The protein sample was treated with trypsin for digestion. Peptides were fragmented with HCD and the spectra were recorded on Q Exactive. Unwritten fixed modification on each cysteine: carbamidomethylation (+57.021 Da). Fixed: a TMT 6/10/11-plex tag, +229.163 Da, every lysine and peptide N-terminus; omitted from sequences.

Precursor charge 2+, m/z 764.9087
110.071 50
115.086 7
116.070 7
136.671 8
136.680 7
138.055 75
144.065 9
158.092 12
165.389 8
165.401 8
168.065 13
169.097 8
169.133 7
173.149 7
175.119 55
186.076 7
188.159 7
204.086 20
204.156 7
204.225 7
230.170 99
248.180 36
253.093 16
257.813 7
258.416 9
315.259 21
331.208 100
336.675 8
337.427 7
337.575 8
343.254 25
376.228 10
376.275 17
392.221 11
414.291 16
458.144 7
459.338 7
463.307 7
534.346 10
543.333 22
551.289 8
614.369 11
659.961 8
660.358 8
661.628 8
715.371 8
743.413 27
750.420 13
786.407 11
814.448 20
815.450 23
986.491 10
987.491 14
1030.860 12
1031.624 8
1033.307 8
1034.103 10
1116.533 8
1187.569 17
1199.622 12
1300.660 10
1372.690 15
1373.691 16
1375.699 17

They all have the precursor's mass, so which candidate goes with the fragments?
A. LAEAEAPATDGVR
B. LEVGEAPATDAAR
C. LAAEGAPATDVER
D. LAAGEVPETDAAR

The answer is A. How many b and y ions match? 11 for A, 2 for B, 4 for C and 4 for D.

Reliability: 99%
Fragment ions: 158.092: y1-NH3, 175.119: y1, 230.170: cleaved tag, 315.259: a1, 331.208: y3, 343.254: b1, 414.291: b2, 543.333: b3, 614.369: b4, 715.371: y7, 743.413: b5, 786.407: y8, 814.448: b6, 986.491: y10